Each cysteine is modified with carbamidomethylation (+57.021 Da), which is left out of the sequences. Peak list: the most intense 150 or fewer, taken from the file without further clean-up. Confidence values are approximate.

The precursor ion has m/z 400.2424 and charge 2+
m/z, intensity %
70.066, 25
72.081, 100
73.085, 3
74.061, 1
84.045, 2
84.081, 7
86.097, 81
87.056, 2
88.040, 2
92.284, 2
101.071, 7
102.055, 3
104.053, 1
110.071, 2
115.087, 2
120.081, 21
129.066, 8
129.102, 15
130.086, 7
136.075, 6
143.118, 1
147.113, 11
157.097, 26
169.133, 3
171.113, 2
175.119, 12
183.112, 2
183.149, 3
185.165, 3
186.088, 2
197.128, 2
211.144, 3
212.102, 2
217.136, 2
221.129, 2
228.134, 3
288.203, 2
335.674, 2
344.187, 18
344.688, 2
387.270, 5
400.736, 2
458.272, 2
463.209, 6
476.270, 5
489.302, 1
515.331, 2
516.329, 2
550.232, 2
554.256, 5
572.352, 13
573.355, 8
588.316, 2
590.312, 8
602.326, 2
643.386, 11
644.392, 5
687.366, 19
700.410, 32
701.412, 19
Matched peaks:
175.119  y1
288.203  y2
387.270  y3
515.331  y4
572.352  y5
643.386  y6
700.410  y7
157.097  b2
228.134  b3
129.102  a2
129.066  int(GA)
186.088  int(GQ)
72.081  immonium V
84.045  immonium Q-NH3
86.097  immonium L/I
101.071  immonium Q
73.085  immonium V 13C
573.355  y5 13C
644.392  y6 13C
701.412  y7 13C
Proposed sequence: VGAGQVIR
Confidence in the match: near certain, 99%
Mods: none | Molecular formula: C34H62N12O10 | Monoisotopic mass: 798.4712 Da | Error: -1.2 ppm | Explained intensity: 64% | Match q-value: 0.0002 | Observed mass: 798.470 Da

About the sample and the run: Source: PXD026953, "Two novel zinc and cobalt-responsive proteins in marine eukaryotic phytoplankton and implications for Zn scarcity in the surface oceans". Log-phase biomass pooled from duplicate cultures; SDS/HEPES lysis, DTT/iodoacetamide, magnetic bead (SP3-like) cleanup, overnight trypsin digestion; reverse-phase LC-MS/MS on a Q Exactive, technical triplicate injections, spectral counting. Sample conditions: organism: Thalassiosira pseudonana; strain: CCMP1335; material: whole cells; treatment: zinc added (no cobalt); time: log phase; medium: EDTA-buffered trace metal seawater medium. Proteolysis was carried out with trypsin. Mass spectrometer used: Q Exactive.